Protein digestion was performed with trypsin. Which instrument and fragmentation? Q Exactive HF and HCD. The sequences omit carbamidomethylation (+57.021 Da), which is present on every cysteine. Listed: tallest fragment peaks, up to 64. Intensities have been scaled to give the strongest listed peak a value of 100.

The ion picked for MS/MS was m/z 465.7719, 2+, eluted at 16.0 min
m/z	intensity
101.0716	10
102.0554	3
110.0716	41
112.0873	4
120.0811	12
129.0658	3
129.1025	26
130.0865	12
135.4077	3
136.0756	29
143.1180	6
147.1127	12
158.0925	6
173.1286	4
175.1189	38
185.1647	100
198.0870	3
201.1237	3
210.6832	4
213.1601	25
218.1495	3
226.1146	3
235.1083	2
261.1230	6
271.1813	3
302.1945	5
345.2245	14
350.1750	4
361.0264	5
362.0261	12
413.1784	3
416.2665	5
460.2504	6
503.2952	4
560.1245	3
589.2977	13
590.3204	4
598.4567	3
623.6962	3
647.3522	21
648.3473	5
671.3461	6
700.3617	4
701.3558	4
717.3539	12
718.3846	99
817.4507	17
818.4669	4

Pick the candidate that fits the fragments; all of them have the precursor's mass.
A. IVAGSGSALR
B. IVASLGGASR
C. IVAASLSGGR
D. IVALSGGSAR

A fits best.

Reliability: secure
Explained peaks: 101.0716 internal-AG-CO, 112.0873 immonium R-NH3, 129.0658 internal-AG, 158.0925 y1-NH3, 175.1189 y1, 185.1647 a2, 213.1601 b2, 271.1813 y2-NH3, 503.2952 y5, 590.3204 y6, 647.3522 y7, 700.3617 y8-H2O, 701.3558 y8-NH3, 718.3846 y8, 817.4507 y9